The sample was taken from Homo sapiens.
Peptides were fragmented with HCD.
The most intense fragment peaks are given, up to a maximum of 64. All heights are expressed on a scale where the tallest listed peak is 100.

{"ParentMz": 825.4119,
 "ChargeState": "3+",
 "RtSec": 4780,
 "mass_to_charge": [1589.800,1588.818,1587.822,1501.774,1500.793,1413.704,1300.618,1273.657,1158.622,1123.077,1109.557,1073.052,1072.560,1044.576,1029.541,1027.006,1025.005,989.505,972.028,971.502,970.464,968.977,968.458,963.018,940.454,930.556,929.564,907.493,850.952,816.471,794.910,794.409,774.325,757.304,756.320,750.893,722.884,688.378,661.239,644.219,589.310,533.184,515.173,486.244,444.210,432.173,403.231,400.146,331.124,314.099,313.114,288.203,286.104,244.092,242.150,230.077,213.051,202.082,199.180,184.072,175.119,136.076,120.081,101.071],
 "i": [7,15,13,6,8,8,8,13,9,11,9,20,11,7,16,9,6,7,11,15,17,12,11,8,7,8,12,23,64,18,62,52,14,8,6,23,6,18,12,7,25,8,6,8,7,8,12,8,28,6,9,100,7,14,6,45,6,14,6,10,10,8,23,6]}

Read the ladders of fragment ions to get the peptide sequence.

Precursor neutral mass is 2473.214 Da (m/z 825.4119, charge state 3+).

y ladder, read from the C-terminal end, beginning with water plus a proton (19.018):
y1 175.119: +156.101 = R
y2 288.203: +113.084 = L/I
y3 403.231: +115.028 = D
y4 589.310: +186.079 = W
y5 688.378: +99.068 = V
y6 816.471: +128.093 = K
y7 929.564: +113.093 = L/I
y8 1044.576: +115.012 = D
y9 1158.622: +114.046 = N
y10 1273.657: +115.035 = D
y ion 1500.793: +227.136 = a gap (could be A + R, or L/I + N, or Q + V, in either order)
y ion 1587.822: +87.029 = S
Whole peptide (MH+) minus the last y ion: 886.40 = residues not identified by this step

b ladder from the N-terminus, baseline proton = 1.007:
b2 230.077: +229.070 = a gap (could be D + N, in either order)
b3 331.124: +101.047 = T
b5 533.184: +202.060 = a gap (could be A + M, or D + S, in either order)
b6 661.239: +128.055 = Q
b7 774.325: +113.086 = L/I

From b 774.325, y 1587.822 and the neutral mass: 113.08 = L/I

Partial sequence: <229.070>T<202.060>QLLS<227.136>DNDLKVWDLR. Each L may be isoleucine.

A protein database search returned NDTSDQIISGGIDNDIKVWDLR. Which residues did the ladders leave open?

ND weighs 229.070, for the gap of 229.070.
SD weighs 202.059, for the gap of 202.060.
GGI weighs 227.127, for the gap of 227.136.
Total: 2473.208 Da calculated, 2473.214 Da from the precursor.

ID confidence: very high
Annotation: 288.20 -> y2, 850.95 -> y15++, 794.91 -> y14++ isotope, 794.41 -> y14++, 230.08 -> b2, 331.12 -> b3, 589.31 -> y4, 750.89 -> y13++, 907.49 -> y16++, 688.38 -> y5, 816.47 -> y6, 1588.82 -> y14 isotope, 774.33 -> b7, 244.09 -> int(DQ), 202.08 -> a2, 1273.66 -> y10, 1587.82 -> y14, 403.23 -> y3, 929.56 -> y7, 661.24 -> b6, 1123.08 -> y20++, 1072.56 -> y19++, 175.12 -> y1, 1158.62 -> y9, 313.11 -> b3-H2O, 400.15 -> b4-H2O, 1500.79 -> y13, 533.18 -> b5, 432.17 -> int(TSDQ), 963.02 -> y17-NH3++, 757.30 -> b7-NH3, 444.21 -> int(SDQI), 644.22 -> b6-NH3, 1044.58 -> y8, 314.10 -> b3-NH3, 213.05 -> b2-NH3, 515.17 -> b5-H2O, 101.07 -> Q immonium, 756.32 -> b7-H2O, 242.15 -> int(QI)